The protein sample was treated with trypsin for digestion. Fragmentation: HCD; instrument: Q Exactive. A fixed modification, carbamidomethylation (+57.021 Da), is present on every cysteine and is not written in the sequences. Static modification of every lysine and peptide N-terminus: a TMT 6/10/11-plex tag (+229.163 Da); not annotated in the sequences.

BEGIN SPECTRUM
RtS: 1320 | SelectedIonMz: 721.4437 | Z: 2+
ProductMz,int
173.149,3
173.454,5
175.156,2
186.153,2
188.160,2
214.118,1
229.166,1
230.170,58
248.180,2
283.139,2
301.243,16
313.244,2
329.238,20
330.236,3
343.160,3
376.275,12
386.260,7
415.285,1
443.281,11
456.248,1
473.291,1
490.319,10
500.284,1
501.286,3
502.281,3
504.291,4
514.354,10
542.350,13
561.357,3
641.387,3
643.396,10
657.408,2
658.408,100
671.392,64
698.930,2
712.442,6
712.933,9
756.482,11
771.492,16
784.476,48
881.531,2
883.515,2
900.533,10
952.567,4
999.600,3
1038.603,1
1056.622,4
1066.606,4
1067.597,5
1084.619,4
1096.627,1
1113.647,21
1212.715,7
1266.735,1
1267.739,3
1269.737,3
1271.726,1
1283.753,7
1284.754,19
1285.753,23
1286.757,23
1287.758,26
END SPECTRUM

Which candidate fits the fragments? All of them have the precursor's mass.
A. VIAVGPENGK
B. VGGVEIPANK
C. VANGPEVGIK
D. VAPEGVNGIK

It's B: VGGVEIPANK. The matched b and y ions number 4 for A, 18 for B, 4 for C and 5 for D.

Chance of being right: 99%
Explained peaks: 214.118 internal GGV, 230.170 intact tag, 283.139 internal PAN, 301.243 a1, 329.238 b1, 343.160 internal GGVE, 376.275 y1, 386.260 b2, 415.285 a3, 443.281 b3, 473.291 y2-NH3, 490.319 y2, 514.354 a4, 542.350 b4, 561.357 y3, 641.387 y4-NH3, 643.396 a5, 658.408 y4, 671.392 b5, 712.442 prec-H2O++, 712.933 prec-NH3++, 756.482 a6, 771.492 y5, 784.476 b6, 881.531 b7, 883.515 y6-NH3, 900.533 y6, 952.567 b8, 999.600 y7, 1056.622 y8, 1066.606 b9, 1096.627 y9-NH3, 1113.647 y9